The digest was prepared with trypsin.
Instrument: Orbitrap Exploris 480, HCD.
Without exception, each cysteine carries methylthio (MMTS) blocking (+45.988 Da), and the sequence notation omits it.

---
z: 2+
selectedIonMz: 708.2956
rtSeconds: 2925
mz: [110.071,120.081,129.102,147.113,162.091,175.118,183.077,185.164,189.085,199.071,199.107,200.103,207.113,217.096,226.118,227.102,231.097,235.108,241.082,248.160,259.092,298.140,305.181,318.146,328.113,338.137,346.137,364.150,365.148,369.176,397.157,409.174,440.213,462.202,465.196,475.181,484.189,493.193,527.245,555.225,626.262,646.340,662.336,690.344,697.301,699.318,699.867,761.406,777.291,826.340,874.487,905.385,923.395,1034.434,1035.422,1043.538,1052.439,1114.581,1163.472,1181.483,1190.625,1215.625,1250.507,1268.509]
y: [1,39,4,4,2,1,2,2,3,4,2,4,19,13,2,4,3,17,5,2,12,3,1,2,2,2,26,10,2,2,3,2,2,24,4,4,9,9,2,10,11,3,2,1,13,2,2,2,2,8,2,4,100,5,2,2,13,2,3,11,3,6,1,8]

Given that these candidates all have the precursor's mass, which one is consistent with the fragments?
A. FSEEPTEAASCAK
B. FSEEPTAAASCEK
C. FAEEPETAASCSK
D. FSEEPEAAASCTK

Answer: D, FSEEPEAAASCTK. Compare the matched b and y ions: 10 for A, 10 for B, 2 for C and 16 for D.

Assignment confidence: 0.99
Peak annotations:
  147.11 y1
  248.16 y2
  397.16 y3
  484.19 y4
  555.23 y5
  626.26 y6
  697.30 y7
  826.34 y8
  923.40 y9
  462.20 y9^2+
  1052.44 y10
  1181.48 y11
  1268.51 y12
  235.11 b2
  364.15 b3
  493.19 b4
  129.10 y1-H2O
  905.39 y9-H2O
  1034.43 y10-H2O
  1163.47 y11-H2O
  1250.51 y12-H2O
  217.10 b2-H2O
  346.14 b3-H2O
  475.18 b4-H2O
  207.11 a2
  465.20 a4
  199.11 internal EP-CO
  227.10 internal EP
  231.10 internal EE-CO
  241.08 internal EE-H2O
  259.09 internal EE
  298.14 internal PEA
  369.18 internal PEAA
  440.21 internal PEAAA
  527.25 internal PEAAAS
  120.08 imm(F)